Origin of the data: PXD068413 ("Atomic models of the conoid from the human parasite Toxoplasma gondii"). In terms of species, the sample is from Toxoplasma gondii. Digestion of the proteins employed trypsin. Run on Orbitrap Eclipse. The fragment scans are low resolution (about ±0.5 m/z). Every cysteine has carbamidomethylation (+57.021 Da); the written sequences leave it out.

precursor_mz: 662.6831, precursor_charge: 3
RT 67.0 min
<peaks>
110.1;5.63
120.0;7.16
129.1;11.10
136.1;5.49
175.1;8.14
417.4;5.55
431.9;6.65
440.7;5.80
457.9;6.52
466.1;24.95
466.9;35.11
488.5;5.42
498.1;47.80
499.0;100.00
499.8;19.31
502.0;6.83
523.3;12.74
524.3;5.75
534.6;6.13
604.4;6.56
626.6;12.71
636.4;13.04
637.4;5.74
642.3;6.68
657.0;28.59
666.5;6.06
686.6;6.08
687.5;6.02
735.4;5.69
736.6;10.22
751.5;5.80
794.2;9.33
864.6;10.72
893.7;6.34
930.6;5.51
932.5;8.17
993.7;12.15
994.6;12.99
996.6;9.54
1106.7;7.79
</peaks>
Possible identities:
  EAAKLETHLEEVLGQYR (confidence 99%)
Modifications: none; Chemical formula: C87H140N24O29; Monoisotopic mass: 1985.0218 Da; Precursor mass error: +2.9 ppm; Matched intensity: 37%; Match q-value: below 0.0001; Neutral mass: 1985.027 Da
Fragment assignments:
110.1	immonium H
136.1	immonium Y
175.1	y1+
431.9	b8-H2O++
440.7	b8++
466.1	y3+
523.3	y4+
524.3	y4+ 13C
626.6	b11++
636.4	y5+
637.4	y5+ 13C
642.3	b6+
657.0	precursor-H2O+++
735.4	y6+
794.2	y13++
864.6	y7+
893.7	y15++
993.7	y8+ or b9+
1106.7	y9+